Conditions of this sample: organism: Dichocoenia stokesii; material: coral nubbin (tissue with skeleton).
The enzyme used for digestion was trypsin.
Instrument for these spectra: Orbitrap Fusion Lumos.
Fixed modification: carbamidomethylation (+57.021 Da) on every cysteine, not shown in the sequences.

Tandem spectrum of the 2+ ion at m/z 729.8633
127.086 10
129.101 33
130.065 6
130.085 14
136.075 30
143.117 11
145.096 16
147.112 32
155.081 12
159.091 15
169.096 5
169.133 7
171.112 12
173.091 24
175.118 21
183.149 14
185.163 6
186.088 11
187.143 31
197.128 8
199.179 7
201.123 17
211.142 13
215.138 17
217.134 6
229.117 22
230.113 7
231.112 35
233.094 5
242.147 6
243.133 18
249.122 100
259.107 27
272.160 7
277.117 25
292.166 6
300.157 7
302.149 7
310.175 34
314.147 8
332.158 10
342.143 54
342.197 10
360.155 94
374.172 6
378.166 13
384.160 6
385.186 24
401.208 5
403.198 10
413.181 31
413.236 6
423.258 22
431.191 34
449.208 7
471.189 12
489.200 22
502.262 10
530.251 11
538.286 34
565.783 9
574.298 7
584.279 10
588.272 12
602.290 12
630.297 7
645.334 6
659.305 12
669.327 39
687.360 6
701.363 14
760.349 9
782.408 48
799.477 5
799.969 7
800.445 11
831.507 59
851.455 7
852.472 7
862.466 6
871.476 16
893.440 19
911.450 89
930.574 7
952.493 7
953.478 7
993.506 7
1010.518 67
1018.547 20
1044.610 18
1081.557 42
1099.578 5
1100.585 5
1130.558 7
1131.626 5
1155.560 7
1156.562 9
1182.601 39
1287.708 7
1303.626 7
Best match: EFTAVELMDLYK (confidence 99%)
Molecular formula: C67H103N13O21S; Matched intensity: 58%; Bond coverage: 10 of 11; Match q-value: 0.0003; Measured neutral mass: 1457.712 Da
Identified fragments: 147.11 -> y1, 310.18 -> y2, 423.26 -> y3, 538.29 -> y4, 669.33 -> y5, 782.41 -> y6, 911.45 -> y7, 1010.52 -> y8, 1081.56 -> y9, 1182.60 -> y10, 277.12 -> b2, 378.17 -> b3, 129.10 -> y1-H2O, 130.09 -> y1-NH3, 292.17 -> y2-H2O, 893.44 -> y7-H2O, 259.11 -> b2-H2O, 360.16 -> b3-H2O, 431.19 -> b4-H2O, 659.31 -> b6-H2O, 249.12 -> a2, 143.12 -> int. AV-CO, 145.10 -> int. TA-CO, 155.08 -> int. TA-H2O, 171.11 -> int. AV, 173.09 -> int. TA, 201.12 -> int. VE-CO, 215.14 -> int. EL-CO, 229.12 -> int. VE, 243.13 -> int. EL, 272.16 -> int. TAV, 300.16 -> int. AVE, 374.17 -> int. ELM, 413.24 -> int. AVEL, 489.20 -> int. ELMD, 136.08 -> Y immonium